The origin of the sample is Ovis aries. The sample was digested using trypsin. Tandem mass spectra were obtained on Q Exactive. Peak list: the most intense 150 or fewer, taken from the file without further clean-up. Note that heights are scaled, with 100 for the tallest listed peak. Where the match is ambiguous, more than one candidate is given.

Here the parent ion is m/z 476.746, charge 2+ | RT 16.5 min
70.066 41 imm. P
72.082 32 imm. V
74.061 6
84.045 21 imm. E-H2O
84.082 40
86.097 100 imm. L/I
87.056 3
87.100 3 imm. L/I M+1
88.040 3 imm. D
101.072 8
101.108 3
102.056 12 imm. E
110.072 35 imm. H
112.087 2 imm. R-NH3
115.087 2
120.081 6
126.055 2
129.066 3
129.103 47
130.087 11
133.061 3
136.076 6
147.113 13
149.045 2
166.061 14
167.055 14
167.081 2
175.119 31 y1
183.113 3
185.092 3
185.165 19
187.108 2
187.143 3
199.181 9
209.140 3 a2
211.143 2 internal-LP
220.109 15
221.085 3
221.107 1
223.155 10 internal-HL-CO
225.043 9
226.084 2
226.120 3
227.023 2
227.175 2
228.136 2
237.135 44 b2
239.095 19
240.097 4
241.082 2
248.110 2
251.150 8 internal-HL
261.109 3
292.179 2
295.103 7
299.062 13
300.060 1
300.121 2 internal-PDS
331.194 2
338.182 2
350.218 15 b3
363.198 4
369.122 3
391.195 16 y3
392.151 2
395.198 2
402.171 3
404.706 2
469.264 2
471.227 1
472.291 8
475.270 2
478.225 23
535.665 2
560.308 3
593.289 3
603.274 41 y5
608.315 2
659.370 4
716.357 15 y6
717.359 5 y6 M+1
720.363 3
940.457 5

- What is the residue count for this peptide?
  It has 8 residues.

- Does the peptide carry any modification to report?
  Nope.

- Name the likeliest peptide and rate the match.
  VHLPDSER (90%)

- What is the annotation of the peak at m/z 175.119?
  What appears at m/z 175.119 is y1, namely the last residue (R), charge 1+.